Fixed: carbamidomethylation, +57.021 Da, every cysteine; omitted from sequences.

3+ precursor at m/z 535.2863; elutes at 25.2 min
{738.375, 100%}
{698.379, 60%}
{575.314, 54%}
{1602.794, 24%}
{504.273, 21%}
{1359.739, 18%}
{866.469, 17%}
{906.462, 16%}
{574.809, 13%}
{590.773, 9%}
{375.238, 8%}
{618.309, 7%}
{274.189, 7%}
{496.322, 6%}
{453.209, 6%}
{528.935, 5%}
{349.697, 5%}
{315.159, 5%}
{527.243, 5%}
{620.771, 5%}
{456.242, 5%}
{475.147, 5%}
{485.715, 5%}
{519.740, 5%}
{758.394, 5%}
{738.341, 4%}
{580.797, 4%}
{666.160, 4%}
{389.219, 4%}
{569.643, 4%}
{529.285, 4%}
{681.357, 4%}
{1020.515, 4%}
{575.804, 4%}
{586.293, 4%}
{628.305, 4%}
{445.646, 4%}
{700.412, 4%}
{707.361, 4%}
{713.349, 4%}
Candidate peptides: {"AGDVLKNPAYAETVR": "99%"}
Modified residues: none
Calculated mass: 1602.8366 Da
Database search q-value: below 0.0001
Species: Caulobacter vibrioides
Measured neutral mass: 1602.837 Da
Order not shown by the fragments: A1-L5, P8-A9, V14-R15
Identified fragments: 274.19: y2, 375.24: y3, 504.27: y4, 575.31: y5, 738.38: y6, 906.46: y8, 1020.52: y9, 574.81: y10^2, 456.24: b5, 698.38: b7, 349.70: b7^2, 866.47: b9, 758.39: y14-NH3^2, 681.36: b7-NH3, 389.22: b8-H2O^2, 529.29: precursor-H2O^3

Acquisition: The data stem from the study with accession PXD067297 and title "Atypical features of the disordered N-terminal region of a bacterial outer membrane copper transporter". This sample is of Caulobacter vibrioides NA1000 origin. Sample details: strain: NA1000; medium: PYE. Proteins were proteolysed with trypsin. Data acquired on timsTOF Pro.